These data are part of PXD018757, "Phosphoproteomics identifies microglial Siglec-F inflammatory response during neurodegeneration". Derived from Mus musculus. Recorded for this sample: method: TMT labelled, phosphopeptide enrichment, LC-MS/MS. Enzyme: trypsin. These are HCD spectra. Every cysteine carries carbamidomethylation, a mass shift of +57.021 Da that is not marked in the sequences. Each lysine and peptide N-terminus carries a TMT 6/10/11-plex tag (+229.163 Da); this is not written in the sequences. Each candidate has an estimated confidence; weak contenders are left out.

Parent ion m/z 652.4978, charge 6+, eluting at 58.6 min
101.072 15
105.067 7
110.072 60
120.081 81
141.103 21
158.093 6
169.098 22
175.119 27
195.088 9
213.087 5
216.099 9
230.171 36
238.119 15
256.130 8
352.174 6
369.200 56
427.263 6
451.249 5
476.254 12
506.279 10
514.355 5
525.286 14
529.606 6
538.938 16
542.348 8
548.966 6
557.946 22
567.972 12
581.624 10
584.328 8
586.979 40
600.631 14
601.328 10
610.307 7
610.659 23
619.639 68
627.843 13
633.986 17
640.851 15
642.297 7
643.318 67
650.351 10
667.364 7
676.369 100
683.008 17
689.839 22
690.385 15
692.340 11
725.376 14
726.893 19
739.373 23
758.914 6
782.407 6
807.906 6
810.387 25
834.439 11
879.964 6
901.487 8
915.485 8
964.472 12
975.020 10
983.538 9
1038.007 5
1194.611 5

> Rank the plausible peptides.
{"RRS[Phospho]LEPSENVHGAGGAFPASQTPSKPASADGHR": "very strong, 98%"}

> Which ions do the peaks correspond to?
101.072 Q immonium; 110.072 H immonium; 120.081 F immonium; 141.103 internal-PA-28; 158.093 y1-17; 169.098 internal-PA; 175.119 y1; 195.088 internal-HG; 216.099 internal-SQ; 230.171 whole tag; 238.119 internal-PAS-18; 256.130 internal-PAS; 352.174 y3-17; 369.200 y3; 427.263 b5-98^2; 451.249 y11^3; 476.254 b5^2; 538.938 b11^3; 542.348 internal-PSK; 557.946 b12^3; 581.624 b13^3; 584.328 y9^2; 600.631 b14^3; 619.639 b15^3; 627.843 y10^2; 640.851 b9-98^2; 642.297 y6; 643.318 b16^3; 667.364 y11-18^2; 676.369 y11^2; 689.839 b9^2; 690.385 b10-98^2; 692.340 b17^3; 726.893 y12^2; 739.373 b10^2; 758.914 b11-98^2; 782.407 y13-17^2; 807.906 b11^2; 810.387 y8; 834.439 y14^2; 879.964 b15-98^2; 915.485 b16-98^2; 964.472 b16^2; 1038.007 b17^2